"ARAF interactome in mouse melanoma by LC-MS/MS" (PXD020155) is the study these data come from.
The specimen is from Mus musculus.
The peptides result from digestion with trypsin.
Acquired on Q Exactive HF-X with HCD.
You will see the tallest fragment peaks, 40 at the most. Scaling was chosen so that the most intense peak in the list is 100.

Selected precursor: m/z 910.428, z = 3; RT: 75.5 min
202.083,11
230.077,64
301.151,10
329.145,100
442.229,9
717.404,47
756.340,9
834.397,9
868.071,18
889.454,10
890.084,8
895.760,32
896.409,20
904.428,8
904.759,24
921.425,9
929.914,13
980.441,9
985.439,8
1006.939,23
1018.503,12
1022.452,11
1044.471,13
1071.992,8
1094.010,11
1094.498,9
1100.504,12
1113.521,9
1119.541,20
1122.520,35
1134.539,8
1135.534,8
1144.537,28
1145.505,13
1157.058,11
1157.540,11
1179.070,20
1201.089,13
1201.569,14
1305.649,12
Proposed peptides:
1) NDVITVQTPAFAESVTEGDVRWEK plus a calcium ion in place of two protons (+37.947 Da), site not determined	0.90
Protein: Dihydrolipoyllysine-residue succinyltransferase component of 2-oxoglutarate dehydrogenase complex, mitochondrial (Dlst, Q9D2G2); Protein positions: 69-92; Species: Mus musculus; Neutral mass: 2728.262 Da
Ions assigned: y(5) at 717.404; y(7) at 889.454; y(8) at 1018.503; y(9) at 1119.541; y(11) at 1305.649; y(16)²⁺ at 929.914; y(17)²⁺ at 980.441; y(18)²⁺ at 1044.471; y(19)²⁺ at 1094.010; y(20)²⁺ at 1144.537; y(21)²⁺ at 1201.089; b(2) at 230.077; b(3) at 329.145; b(4) at 442.229; b(21)²⁺ at 1134.539; y(10)-NH3 at 1201.569; y(20)-H2O²⁺ at 1135.534; a(2) at 202.083; a(3) at 301.151; prec-H2O³⁺ at 904.428; prec-NH3³⁺ at 904.759